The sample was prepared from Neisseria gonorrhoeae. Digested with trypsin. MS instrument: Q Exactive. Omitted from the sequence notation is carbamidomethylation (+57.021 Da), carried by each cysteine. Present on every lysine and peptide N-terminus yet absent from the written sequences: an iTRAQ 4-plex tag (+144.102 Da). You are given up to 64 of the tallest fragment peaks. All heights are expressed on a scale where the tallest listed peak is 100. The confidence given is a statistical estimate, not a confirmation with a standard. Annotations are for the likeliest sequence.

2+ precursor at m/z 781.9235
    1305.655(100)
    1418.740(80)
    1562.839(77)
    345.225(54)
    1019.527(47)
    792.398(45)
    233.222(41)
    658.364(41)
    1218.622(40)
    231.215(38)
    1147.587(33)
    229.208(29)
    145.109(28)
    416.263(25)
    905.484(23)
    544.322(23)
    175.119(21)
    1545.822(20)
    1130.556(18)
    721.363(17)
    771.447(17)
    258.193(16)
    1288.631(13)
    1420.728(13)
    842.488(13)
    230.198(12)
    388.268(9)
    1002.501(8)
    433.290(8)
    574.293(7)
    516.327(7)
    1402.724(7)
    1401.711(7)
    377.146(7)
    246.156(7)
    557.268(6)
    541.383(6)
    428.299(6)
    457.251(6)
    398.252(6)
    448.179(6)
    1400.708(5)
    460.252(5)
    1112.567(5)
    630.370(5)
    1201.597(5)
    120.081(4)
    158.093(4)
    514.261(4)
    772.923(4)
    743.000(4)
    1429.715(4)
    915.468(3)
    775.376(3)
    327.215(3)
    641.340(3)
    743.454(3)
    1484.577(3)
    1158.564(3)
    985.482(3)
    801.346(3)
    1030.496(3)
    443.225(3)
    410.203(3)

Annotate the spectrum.
175.119 -> y1 +R | 246.156 -> y2 +A | 460.252 -> y4 +DV | 574.293 -> y5 +N | 721.363 -> y6 +F | 792.398 -> y7 +A | 905.484 -> y8 +I | 1019.527 -> y9 +N | 1147.587 -> y10 +Q | 1305.655 -> y12 +SA | 258.193 -> b1 +L | 345.225 -> b2 +S | 416.263 -> b3 +A | 544.322 -> b4 +Q | 658.364 -> b5 +N | 771.447 -> b6 +I | 842.488 -> b7 +A | 1218.622 -> b10 +FND | 158.093 -> y1-NH3 | 443.225 -> y4-NH3 | 557.268 -> y5-NH3 | 775.376 -> y7-NH3 | 1002.501 -> y9-NH3 | 1130.556 -> y10-NH3 | 1288.631 -> y12-NH3 | 327.215 -> b2-H2O | 398.252 -> b3-H2O | 641.340 -> b5-NH3 | 1201.597 -> b10-NH3 | 230.198 -> a1 | 388.268 -> a3 | 516.327 -> a4 | 630.370 -> a5 | 743.454 -> a6 | 772.923 -> precursor-H2O++ | 1562.839 -> precursor | 377.146 -> int FND | 448.179 -> int AFND | 120.081 -> Imm-F | 145.109 -> intact tag

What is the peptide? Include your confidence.
1) LSAQNIAFNDVAR, high, 99%

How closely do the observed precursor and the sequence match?
The calculated m/z equals 781.9240; accordingly, the error equals -0.6 ppm.